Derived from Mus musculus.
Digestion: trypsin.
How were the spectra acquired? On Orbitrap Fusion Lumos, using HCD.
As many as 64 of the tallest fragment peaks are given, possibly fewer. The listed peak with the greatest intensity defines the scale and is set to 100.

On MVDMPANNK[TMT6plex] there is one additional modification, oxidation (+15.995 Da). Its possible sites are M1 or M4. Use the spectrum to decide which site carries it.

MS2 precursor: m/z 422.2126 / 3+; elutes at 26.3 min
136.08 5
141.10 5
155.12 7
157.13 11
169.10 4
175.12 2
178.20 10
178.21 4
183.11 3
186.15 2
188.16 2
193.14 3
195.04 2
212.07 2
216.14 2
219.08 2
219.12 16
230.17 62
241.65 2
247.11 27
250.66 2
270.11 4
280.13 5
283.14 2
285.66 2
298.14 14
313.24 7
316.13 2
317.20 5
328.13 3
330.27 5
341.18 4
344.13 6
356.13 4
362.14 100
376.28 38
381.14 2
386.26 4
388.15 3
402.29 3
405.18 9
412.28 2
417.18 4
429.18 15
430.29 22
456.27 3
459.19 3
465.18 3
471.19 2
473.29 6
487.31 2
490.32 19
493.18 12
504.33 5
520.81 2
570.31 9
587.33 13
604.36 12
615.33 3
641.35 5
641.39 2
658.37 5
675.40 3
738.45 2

ion(s): b2 at 247.11 and b3 at 362.14 | fits: M1 | does not fit: M4. It is on M1, making the peptide M[Oxidation]VDMPANNK[TMT6plex].

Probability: 0.99
Annotation: 141.10: int PA-CO | 169.10: int PA | 183.11: b2-CH4SO | 219.12: a2 | 230.17: intact tag | 247.11: b2 | 283.14: int PAN | 298.14: b3-CH4SO | 344.13: b3-H2O | 362.14: b3 | 376.28: y1 | 429.18: b4-CH4SO | 465.18: a4 | 473.29: y2-NH3 | 490.32: y2 | 493.18: b4 | 587.33: y3-NH3 | 604.36: y3 | 658.37: y4-NH3 | 675.40: y4